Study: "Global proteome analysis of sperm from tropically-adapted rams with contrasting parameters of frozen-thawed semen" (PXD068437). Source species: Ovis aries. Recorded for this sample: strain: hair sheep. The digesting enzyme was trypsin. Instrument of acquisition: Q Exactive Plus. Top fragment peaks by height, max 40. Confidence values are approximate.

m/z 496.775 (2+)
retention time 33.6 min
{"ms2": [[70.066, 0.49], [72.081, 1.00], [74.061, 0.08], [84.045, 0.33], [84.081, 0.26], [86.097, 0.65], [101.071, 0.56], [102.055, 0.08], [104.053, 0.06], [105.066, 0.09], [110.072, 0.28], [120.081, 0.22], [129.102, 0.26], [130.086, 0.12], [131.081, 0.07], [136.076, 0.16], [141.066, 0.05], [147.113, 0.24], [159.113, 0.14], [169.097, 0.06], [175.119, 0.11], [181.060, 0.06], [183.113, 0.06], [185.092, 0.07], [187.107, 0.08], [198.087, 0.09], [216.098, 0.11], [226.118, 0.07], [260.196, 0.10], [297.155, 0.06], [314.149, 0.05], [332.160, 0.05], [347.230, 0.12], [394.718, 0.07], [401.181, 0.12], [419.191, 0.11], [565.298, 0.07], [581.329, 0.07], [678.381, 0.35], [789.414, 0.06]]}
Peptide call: VSQPSFSIK
P(correct): 0.99
Elemental formula: C45H73N11O14 | Cleavages seen: 6 of 8 | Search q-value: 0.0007 | Residues the ladder does not order: V1-S2, S5-F6
Matched peaks: 147.113: y1; 260.196: y2; 347.230: y3; 581.329: y5; 678.381: y6; 187.107: b2; 129.102: y1-H2O; 130.086: y1-NH3; 789.414: y7-NH3; 394.718: y7-H2O²⁺; 169.097: b2-H2O; 297.155: b3-H2O; 159.113: a2; 185.092: PS internal; 198.087: SQ-H2O internal; 216.098: SQ internal; 226.118: QP internal; 314.149: PSF-H2O internal; 332.160: PSF internal; 419.191: PSFS internal; 70.066: immonium P; 72.081: immonium V; 84.045: immonium Q-NH3; 84.081: immonium K-NH3; 86.097: immonium L/I; 101.071: immonium Q; 120.081: immonium F